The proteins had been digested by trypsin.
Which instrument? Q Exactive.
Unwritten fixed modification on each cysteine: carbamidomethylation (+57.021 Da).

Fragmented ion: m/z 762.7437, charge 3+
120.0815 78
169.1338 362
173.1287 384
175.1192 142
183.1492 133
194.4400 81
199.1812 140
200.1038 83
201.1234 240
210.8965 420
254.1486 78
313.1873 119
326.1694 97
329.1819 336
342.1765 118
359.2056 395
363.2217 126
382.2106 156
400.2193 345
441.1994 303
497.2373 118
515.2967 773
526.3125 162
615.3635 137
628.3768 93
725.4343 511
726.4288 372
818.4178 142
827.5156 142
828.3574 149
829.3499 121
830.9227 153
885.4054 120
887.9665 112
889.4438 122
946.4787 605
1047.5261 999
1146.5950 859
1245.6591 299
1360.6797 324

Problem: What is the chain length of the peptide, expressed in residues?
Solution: It has 22 residues.

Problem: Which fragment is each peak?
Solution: [(173.1287, "a2"), (175.1192, "y1"), (200.1038, "int QA"), (201.1234, "b2"), (313.1873, "int LQA"), (329.1819, "b3"), (382.2106, "b4-H2O"), (400.2193, "b4"), (526.3125, "y4"), (818.4178, "y6"), (830.9227, "y16(2+)"), (889.4438, "y7"), (946.4787, "y8"), (1047.5261, "y9"), (1146.5950, "y10"), (1245.6591, "y11"), (1360.6797, "y12")]

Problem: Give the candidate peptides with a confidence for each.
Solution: SLQALIGGSVDVVTGAYEHTIR
Chance of being right: 99%
Probable co-eluting peptide: ILPVEDMPFLEDGTHADIVLNPLGVPSR, 4+, precursor 761.90. Ions: y3 359.2056, y5 515.2967, y6 628.3768, y7 725.4343